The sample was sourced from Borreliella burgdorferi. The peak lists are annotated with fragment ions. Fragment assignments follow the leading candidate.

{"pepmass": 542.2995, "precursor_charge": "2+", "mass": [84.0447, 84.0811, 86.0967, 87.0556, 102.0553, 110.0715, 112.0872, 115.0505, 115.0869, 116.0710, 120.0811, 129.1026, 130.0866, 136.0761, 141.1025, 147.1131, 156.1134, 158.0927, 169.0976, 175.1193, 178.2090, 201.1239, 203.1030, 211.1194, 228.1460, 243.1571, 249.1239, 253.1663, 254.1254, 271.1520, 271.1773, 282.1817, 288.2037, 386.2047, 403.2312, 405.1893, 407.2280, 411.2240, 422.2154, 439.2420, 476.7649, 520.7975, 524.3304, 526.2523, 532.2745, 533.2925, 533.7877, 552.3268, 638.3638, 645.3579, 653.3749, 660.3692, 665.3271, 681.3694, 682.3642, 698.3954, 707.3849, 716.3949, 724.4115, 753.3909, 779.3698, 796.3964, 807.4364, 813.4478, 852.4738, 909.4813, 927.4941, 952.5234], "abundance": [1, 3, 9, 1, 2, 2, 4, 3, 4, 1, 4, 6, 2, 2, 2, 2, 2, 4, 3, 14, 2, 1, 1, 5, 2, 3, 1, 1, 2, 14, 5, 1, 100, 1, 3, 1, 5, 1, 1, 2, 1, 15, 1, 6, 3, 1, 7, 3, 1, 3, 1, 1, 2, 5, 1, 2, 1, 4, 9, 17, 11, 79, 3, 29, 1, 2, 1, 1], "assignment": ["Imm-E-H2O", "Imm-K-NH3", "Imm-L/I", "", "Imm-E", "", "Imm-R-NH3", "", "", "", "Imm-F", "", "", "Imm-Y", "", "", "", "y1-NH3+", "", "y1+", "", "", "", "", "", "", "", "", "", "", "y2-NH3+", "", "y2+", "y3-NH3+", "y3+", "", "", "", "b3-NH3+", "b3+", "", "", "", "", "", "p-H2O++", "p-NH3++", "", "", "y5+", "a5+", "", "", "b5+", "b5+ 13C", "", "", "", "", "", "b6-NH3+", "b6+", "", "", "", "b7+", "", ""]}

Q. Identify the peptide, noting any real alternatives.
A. FYKEIN[Deamidated]LR - good

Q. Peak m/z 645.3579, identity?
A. Ion: y5+. m/z: 645.3579. Corresponds to the last 5 residues (EINLR), charge 1+.

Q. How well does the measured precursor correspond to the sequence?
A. The error is +7.7 ppm relative to the theoretical m/z of 542.2953.

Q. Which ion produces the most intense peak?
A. m/z 288.2037 corresponds to y2+, i.e. the last 2 residues (LR), charge 1+.